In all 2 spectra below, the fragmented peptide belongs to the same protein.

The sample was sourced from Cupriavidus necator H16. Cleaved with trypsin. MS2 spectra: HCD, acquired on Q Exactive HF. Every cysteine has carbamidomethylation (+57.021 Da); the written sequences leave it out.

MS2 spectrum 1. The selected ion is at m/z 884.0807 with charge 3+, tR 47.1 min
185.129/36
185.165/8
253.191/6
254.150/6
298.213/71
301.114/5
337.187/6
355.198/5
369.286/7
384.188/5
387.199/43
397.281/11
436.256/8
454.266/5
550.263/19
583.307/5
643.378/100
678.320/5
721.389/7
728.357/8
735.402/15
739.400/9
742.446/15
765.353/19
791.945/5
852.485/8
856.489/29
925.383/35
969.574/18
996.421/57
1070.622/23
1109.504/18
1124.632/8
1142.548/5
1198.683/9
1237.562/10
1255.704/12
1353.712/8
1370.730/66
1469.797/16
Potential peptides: {"GPVTVEGVLNQDGM(ox)QLACSQYPDR": "99%"}
Fragment annotation: 387.199 y3, 550.263 y4, 678.320 y5, 765.353 y6, 925.383 y7, 996.421 y8, 1109.504 y9, 1237.562 y10, 254.150 b3, 355.198 b4, 454.266 b5, 583.307 b6, 739.400 b8, 852.485 b9, 337.187 b4-H2O, 436.256 b5-H2O, 721.389 b8-H2O, 301.114 int. QDG

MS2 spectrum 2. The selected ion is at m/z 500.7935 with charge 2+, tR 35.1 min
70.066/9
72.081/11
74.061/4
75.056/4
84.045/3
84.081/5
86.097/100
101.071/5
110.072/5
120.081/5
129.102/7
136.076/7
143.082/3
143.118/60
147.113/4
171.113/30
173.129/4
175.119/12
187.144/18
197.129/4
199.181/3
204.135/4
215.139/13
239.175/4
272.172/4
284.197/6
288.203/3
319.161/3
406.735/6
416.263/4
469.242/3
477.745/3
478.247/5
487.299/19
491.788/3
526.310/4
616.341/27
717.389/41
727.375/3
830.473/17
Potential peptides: {"GILTEAQIR": "99%"}
Fragment annotation: 175.119 y1, 288.203 y2, 416.263 y3, 487.299 y4, 616.341 y5, 717.389 y6, 830.473 y7, 171.113 b2, 284.197 b3, 406.735 y7-H2O²⁺, 143.118 a2, 491.788 precursor-H2O²⁺, 187.144 int. LT-CO, 197.129 int. LT-H2O, 215.139 int. LT, 74.061 immonium T, 84.045 immonium E-H2O, 86.097 immonium L/I, 101.071 immonium Q

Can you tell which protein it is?
Sulfur oxidation c-type cytochrome SoxX (soxX, Q0K5U8).

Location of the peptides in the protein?
GPVTVEGVLNQDGMQLACSQYPDR (56-79), GILTEAQIR (197-205).

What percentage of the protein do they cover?
The sequence coverage is 33 of 220 residues, equal to 15%.